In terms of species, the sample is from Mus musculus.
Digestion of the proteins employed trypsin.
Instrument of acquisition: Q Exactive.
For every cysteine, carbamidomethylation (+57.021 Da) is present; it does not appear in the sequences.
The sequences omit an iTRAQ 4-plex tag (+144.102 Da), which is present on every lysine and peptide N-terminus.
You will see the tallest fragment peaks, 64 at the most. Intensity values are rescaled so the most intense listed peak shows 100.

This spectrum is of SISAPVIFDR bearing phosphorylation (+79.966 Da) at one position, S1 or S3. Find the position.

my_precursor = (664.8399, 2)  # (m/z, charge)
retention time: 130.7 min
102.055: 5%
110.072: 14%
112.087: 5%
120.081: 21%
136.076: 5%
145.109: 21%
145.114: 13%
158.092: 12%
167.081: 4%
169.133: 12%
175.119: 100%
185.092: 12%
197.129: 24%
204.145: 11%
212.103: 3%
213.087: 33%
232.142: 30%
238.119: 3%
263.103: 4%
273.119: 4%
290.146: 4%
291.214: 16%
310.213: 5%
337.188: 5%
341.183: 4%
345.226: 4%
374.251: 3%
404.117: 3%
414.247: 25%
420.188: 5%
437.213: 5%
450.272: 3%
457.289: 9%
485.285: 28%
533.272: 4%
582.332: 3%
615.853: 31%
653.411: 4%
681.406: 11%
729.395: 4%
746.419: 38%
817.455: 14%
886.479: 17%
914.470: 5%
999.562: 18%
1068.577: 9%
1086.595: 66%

The fragment evidence, b1 at 232.142 and b2 at 345.226, agrees with S3 but not with S1. Site assignment: S3 (SIS[Phospho]APVIFDR).

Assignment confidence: secure, 99%
Interpreted peaks: 175.119: y1, 290.146: y2, 437.213: y3, 746.419: y6, 817.455: y7, 232.142: b1, 345.226: b2, 158.092: y1-NH3, 273.119: y2-NH3, 420.188: y3-NH3, 533.272: y4-NH3, 729.395: y6-NH3, 886.479: y8-H3PO4, 999.562: y9-H3PO4, 414.247: b3-H3PO4, 485.285: b4-H3PO4, 582.332: b5-H3PO4, 681.406: b6-H3PO4, 204.145: a1, 615.853: prec-H3PO4^2+, 169.133: internal-PV-CO, 197.129: internal-PV, 263.103: internal-FD, 310.213: internal-PVI, 112.087: imm(R-NH3), 120.081: imm(F), 145.109: tag ion